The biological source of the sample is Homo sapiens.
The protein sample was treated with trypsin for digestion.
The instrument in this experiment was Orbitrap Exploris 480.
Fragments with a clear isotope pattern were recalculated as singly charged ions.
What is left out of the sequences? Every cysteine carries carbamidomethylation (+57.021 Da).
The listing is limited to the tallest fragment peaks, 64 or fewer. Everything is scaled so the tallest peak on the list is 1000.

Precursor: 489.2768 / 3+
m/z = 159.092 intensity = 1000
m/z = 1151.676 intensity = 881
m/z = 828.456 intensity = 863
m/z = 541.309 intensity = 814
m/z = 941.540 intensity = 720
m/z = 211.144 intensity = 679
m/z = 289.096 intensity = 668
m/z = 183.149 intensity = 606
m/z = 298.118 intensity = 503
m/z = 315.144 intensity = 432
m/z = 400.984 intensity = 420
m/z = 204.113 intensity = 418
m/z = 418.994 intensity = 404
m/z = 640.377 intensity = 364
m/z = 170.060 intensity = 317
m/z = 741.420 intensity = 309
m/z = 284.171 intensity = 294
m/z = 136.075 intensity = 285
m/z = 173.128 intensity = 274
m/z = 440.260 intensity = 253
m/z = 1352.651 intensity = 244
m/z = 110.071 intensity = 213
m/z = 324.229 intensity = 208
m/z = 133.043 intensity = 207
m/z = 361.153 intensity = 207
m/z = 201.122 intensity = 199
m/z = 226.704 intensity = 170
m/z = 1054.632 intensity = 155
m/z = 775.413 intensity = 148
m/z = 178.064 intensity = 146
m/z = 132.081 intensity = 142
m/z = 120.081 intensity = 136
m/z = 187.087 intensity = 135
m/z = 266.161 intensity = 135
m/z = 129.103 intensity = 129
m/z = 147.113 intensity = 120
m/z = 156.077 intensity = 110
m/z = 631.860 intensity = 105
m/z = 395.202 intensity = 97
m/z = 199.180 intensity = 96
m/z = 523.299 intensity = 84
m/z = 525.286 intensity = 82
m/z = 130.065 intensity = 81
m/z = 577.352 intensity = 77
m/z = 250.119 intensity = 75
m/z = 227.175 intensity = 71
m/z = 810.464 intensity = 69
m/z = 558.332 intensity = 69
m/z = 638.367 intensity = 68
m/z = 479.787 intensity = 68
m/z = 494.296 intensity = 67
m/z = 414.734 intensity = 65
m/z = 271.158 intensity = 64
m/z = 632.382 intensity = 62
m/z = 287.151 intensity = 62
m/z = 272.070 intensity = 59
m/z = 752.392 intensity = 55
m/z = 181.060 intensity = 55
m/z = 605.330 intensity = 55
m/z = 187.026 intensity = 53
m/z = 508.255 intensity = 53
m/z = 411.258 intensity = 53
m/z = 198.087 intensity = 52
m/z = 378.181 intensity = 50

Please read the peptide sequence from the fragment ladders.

In neutral form, the 3+ precursor at m/z 489.2768 has a mass of 1464.809 Da.

y series, C-terminal end first, starting from the mass of water plus a proton (19.018):
y1 147.113: +128.095 = K
y2 284.171: +137.058 = H
y(n) 440.260: +156.089 = a gap, perhaps R, or G + V
y(n) 541.309: +101.049 = T
y(n) 640.377: +99.068 = V
y(n) 741.420: +101.043 = T
y(n) 828.456: +87.036 = S
y(n) 941.540: +113.084 = L/I
y(n) 1054.632: +113.092 = L/I
y(n) 1151.676: +97.044 = P
What remains between the final y ion and the whole peptide (MH+)? 314.14 = a gap, perhaps Q + W

b ladder (N-terminus first), start = proton (1.007):
b2 315.144: +314.137 = a gap, perhaps Q + W
b4 525.286: +210.142 = a gap, perhaps L/I + P
b5 638.367: +113.081 = L/I

From these steps alone: {314.137}PLLSTVT{156.089}HK. L stands for leucine or isoleucine, which have the same mass.

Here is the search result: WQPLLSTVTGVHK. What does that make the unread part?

WQ weighs 314.138, for the gap of 314.137.
GV weighs 156.090, for the gap of 156.089.
Total: 1464.809 Da calculated, 1464.809 Da from the precursor.

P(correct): 0.99
Explained peaks:
ion	m/z
imm. H	110.071
y1-H2O	129.103
y1	147.113
imm. W	159.092
LS-CO internal	173.128
PL-CO internal	183.149
LL-CO internal	199.180
LS internal	201.122
PL internal	211.144
LL internal	227.175
y2-H2O	266.161
y5^2	271.158
y2	284.171
a2	287.151
b2-NH3	298.118
b2	315.144
PLL internal	324.229
TGVH internal	395.202
PLLS internal	411.258
y8^2	414.734
y4	440.260
b4-NH3	508.255
y5-H2O	523.299
b4	525.286
y5	541.309
y12-NH3^2	631.860
b5	638.367
y6	640.377
y7	741.420
y8	828.456
y9	941.540
y10	1054.632
y11	1151.676